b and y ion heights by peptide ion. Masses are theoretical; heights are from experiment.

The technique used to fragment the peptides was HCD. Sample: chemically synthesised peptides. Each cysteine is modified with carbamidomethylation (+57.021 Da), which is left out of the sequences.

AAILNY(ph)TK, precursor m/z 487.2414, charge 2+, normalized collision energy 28
143.081 150 [b2]
147.113 120 [y1]
248.160 50 [y2]
256.166 200 [b3]
359.662 30 [y5++]
416.204 90 [y6++]
491.190 100 [y3]
605.233 649 [y4]
718.317 999 [y5]
831.401 360 [y6]
902.438 60 [y7]

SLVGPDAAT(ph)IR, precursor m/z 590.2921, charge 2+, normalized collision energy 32
175.119 160 [y1]
201.123 999 [b2]
288.203 250 [y2]
300.192 130 [b3]
357.213 50 [b4]
412.189 519 [y7++]
440.700 210 [y8++]
490.234 80 [y9++]
540.254 90 [y4]
611.291 190 [y5]
726.318 110 [y6]
823.371 230 [y7]
880.392 529 [y8]
979.461 200 [y9]

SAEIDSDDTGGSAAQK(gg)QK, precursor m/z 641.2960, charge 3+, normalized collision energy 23
147.113 20 [y1]
159.076 300 [b2]
275.171 20 [y2]
288.119 360 [b3]
358.706 10 [y5++]
394.225 10 [y6++]
401.203 110 [b4]
437.741 10 [y7++]
466.251 20 [y8++]
494.762 20 [y9++]
516.230 40 [b5]
517.309 30 [y3]
545.286 40 [y10++]
602.799 50 [y11++]
645.368 40 [y4]
660.313 120 [y12++]
703.829 290 [y13++]
716.405 60 [y5]
761.342 999 [y14++]
787.442 40 [y6]
817.884 789 [y15++]
882.406 619 [y16++]
917.924 20 [y17++]
931.496 10 [y8]
988.517 30 [y9]
1089.565 10 [y10]